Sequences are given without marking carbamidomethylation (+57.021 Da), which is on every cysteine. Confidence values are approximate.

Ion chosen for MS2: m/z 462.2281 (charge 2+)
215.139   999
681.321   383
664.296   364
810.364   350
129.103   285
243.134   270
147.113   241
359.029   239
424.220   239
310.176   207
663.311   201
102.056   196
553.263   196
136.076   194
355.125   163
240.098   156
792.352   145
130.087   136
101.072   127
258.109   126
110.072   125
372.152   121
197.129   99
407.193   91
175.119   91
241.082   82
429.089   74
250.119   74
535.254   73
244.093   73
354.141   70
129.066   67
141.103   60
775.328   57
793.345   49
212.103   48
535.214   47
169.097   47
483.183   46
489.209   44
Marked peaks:
* 147.113 = y1 +K
* 310.176 = y2 +Y
* 424.220 = y3 +N
* 553.263 = y4 +E
* 681.321 = y5 +Q
* 810.364 = y6 +E
* 243.134 = b2 +LE
* 129.103 = y1-H2O
* 130.087 = y1-NH3
* 407.193 = y3-NH3
* 535.254 = y4-H2O
* 663.311 = y5-H2O
* 664.296 = y5-NH3
* 792.352 = y6-H2O
* 215.139 = a2
* 240.098 = EQ-H2O internal
* 244.093 = EN internal
* 258.109 = EQ internal
* 354.141 = QEN-H2O internal
* 372.152 = QEN internal
* 535.214 = QENY internal
* 101.072 = immonium Q
* 102.056 = immonium E
* 136.076 = immonium Y
Peptide candidates:
#1 LEQENYK | 99%
Mods: none | Theoretical neutral mass: 922.4396 Da | Error: +2.2 ppm | Matched intensity: 80% | Backbone bonds with an ion: 6 of 6 | Observed mass: 922.442 Da

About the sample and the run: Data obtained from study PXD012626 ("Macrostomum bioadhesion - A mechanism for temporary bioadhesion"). Sample: Macrostomum lignano. Experimental condition: strain: DV1; material: tail tissue; extract: deglycosylated. Proteolytic enzyme: trypsin. The instrument in this experiment was Q Exactive; ions were fragmented by HCD.